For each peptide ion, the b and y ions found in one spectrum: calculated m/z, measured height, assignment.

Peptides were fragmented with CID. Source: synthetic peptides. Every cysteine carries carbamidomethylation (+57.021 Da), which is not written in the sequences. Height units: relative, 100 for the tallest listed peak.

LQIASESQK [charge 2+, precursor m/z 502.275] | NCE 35
147.113 / 1 y1
242.150 / 53 b2
246.127 / 1 y4(2+)
275.171 / 3 y2
325.161 / 1 y6(2+)
355.234 / 15 b3
362.203 / 4 y3
381.703 / 1 y7(2+)
426.271 / 7 b4
445.733 / 4 y8(2+)
491.246 / 4 y4
513.303 / 1 b5
578.278 / 15 y5
642.346 / 2 b6
649.315 / 45 y6
729.378 / 1 b7
762.399 / 100 y7
857.436 / 5 b8
890.458 / 1 y8

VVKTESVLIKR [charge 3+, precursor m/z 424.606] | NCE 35
152.111 / 1 y2(2+)
164.123 / 1 b3(2+)
175.119 / 6 y1
199.144 / 10 b2
208.653 / 2 y3(2+)
265.195 / 9 y4(2+)
279.168 / 1 b5(2+)
303.214 / 8 y2
314.729 / 2 y5(2+)
322.684 / 1 b6(2+)
327.239 / 1 b3
372.219 / 1 b7(2+)
416.298 / 24 y3
428.287 / 1 b4
428.761 / 1 b8(2+)
473.290 / 26 y8(2+)
485.303 / 1 b9(2+)
529.382 / 21 y4
537.338 / 100 y9(2+)
549.350 / 1 b10(2+)
557.329 / 2 b5
586.872 / 12 y10(2+)
628.450 / 2 y5
644.361 / 3 b6
715.482 / 3 y6
743.430 / 4 b7
844.525 / 1 y7
856.514 / 1 b8
945.573 / 3 y8
969.598 / 1 b9

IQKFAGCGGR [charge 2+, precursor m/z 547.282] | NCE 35
175.119 / 1 y1
232.140 / 1 y2
242.150 / 32 b2
289.129 / 3 y6(2+)
289.162 / 3 y3
323.190 / 1 b6(2+)
370.245 / 10 b3
403.205 / 1 b7(2+)
426.711 / 80 y8(2+)
449.193 / 4 y4
460.226 / 2 b9(2+)
490.740 / 20 y9(2+)
506.214 / 26 y5
517.313 / 28 b4
577.251 / 52 y6
588.350 / 9 b5
645.372 / 2 b6
724.320 / 100 y7
805.403 / 2 b7
852.414 / 78 y8
862.424 / 1 b8
919.445 / 2 b9
980.473 / 1 y9

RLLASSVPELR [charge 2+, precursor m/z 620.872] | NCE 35
175.119 / 1 y1
270.192 / 1 b2
271.176 / 5 b5(2+)
288.203 / 65 y2
307.187 / 1 y5(2+)
383.277 / 1 b3
412.753 / 1 b8(2+)
417.246 / 1 y3
454.314 / 3 b4
477.274 / 1 b9(2+)
486.280 / 1 y9(2+)
514.298 / 6 y4
541.346 / 2 b5
613.367 / 1 y5
628.378 / 2 b6
700.399 / 5 y6
727.446 / 18 b7
787.431 / 3 y7
824.499 / 1 b8
858.468 / 5 y8
953.541 / 100 b9
971.552 / 6 y9
1066.625 / 12 b10
1084.636 / 9 y10

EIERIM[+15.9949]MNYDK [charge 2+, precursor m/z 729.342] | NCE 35
243.134 / 2 b2
262.140 / 19 y2
321.184 / 1 b5(2+)
372.177 / 4 b3
409.165 / 2 y6(2+)
425.203 / 28 y3
460.222 / 1 b7(2+)
517.244 / 3 b8(2+)
528.278 / 19 b4
539.246 / 23 y4
543.757 / 31 y8(2+)
598.776 / 5 b9(2+)
608.278 / 11 y9(2+)
641.362 / 21 b5
656.289 / 6 b10(2+)
664.820 / 64 y10(2+)
670.286 / 28 y5
788.397 / 29 b6
817.322 / 14 y6
919.438 / 27 b7
930.406 / 12 y7
1033.480 / 42 b8
1086.507 / 6 y8
1196.544 / 44 b9
1215.550 / 6 y9
1311.571 / 100 b10
1328.634 / 1 y10

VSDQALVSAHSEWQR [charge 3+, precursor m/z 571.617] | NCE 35
175.119 / 1 y1
187.108 / 5 b2
245.132 / 1 y3(2+)
302.135 / 2 b3
303.178 / 1 y2
353.169 / 1 y5(2+)
421.699 / 2 y6(2+)
430.193 / 4 b4
457.217 / 3 y7(2+)
489.257 / 2 y3
500.733 / 23 y8(2+)
504.759 / 3 b10(2+)
548.275 / 1 b11(2+)
550.268 / 20 y9(2+)
606.810 / 27 y10(2+)
612.796 / 2 b12(2+)
614.314 / 3 b6
618.299 / 1 y4
642.328 / 26 y11(2+)
705.331 / 3 y5
706.357 / 15 y12(2+)
713.383 / 6 b7
763.871 / 100 y13(2+)
769.865 / 1 b14(2+)
800.415 / 1 b8
807.387 / 69 y14(2+)
842.390 / 2 y6
913.427 / 1 y7
1000.460 / 1 y8
1099.528 / 1 y9
1212.612 / 1 y10
1224.585 / 1 b12
1283.649 / 1 y11

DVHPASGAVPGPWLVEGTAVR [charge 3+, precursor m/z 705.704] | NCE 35
252.150 / 1 y5(2+)
274.187 / 2 y2
304.145 / 1 b6(2+)
345.224 / 3 y3
352.162 / 1 b3
366.206 / 1 y7(2+)
368.175 / 1 b8(2+)
417.709 / 2 b9(2+)
446.272 / 3 y4
449.214 / 1 b4
466.235 / 1 b10(2+)
494.746 / 1 b11(2+)
503.294 / 14 y5
520.251 / 1 b5
543.272 / 1 b12(2+)
564.314 / 8 y10(2+)
592.825 / 2 y11(2+)
607.283 / 1 b6
632.336 / 18 y6
636.312 / 6 b13(2+)
641.351 / 100 y12(2+)
664.305 / 1 b7
690.885 / 3 y13(2+)
726.404 / 1 y14(2+)
731.405 / 12 y7
735.342 / 5 b8
742.388 / 20 b15(2+)
798.431 / 1 y16(2+)
833.949 / 1 y17(2+)
834.410 / 46 b9
835.420 / 26 b17(2+)
844.489 / 4 y8
882.476 / 1 y18(2+)
885.944 / 8 b18(2+)
921.463 / 7 b19(2+)
931.463 / 1 b10
988.485 / 3 b11
1000.539 / 1 y20(2+)
1030.568 / 1 y9
1085.537 / 1 b12
1127.621 / 1 y10
1184.642 / 2 y11
1271.617 / 1 b13
1281.695 / 4 y12
1384.701 / 1 b14
1451.801 / 1 y14
1483.769 / 1 b15

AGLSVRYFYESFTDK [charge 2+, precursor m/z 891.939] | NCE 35
262.140 / 5 y2
329.182 / 1 b4
363.187 / 16 y3
374.211 / 1 b7(2+)
428.250 / 1 b5
445.201 / 1 y7(2+)
510.256 / 10 y4
529.277 / 1 b9(2+)
584.352 / 13 b6
593.798 / 2 b10(2+)
597.288 / 46 y5
600.266 / 1 y9(2+)
637.314 / 2 b11(2+)
678.317 / 3 y10(2+)
710.848 / 1 b12(2+)
726.330 / 15 y6
747.415 / 13 b7
761.372 / 6 b13(2+)
771.367 / 12 y12(2+)
818.886 / 5 b14(2+)
827.909 / 9 y13(2+)
856.420 / 8 y14(2+)
894.483 / 7 b8
1036.462 / 10 y8
1057.547 / 34 b9
1186.589 / 100 b10
1199.526 / 16 y9
1273.621 / 30 b11
1355.627 / 5 y10
1420.690 / 34 b12
1454.695 / 2 y11
1521.737 / 22 b13
1541.727 / 3 y12
1636.764 / 38 b14
1654.811 / 7 y13

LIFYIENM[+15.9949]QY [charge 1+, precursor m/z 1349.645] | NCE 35
374.244 / 1 b3
457.175 / 6 y3
537.307 / 18 b4
571.218 / 25 y4
650.391 / 20 b5
700.261 / 20 y5
779.434 / 25 b6
813.345 / 30 y6
893.477 / 23 b7
976.408 / 49 y7
1040.512 / 80 b8
1123.476 / 55 y8
1168.571 / 100 b9
1236.561 / 1 y9

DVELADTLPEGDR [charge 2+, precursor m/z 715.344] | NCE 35
215.103 / 1 b2
290.146 / 1 y2
344.145 / 6 b3
347.167 / 2 y3
394.201 / 1 y7(2+)
451.714 / 1 y8(2+)
457.229 / 8 b4
476.210 / 2 y4
487.233 / 1 y9(2+)
528.266 / 14 b5
543.775 / 1 y10(2+)
573.263 / 100 y5
608.296 / 10 y11(2+)
643.293 / 6 b6
657.830 / 2 y12(2+)
686.347 / 19 y6
744.341 / 15 b7
787.394 / 10 y7
857.425 / 54 b8
902.421 / 26 y8
954.478 / 1 b9
973.458 / 19 y9
1083.520 / 1 b10
1086.543 / 6 y10
1140.542 / 1 b11
1215.585 / 1 y11
1255.569 / 1 b12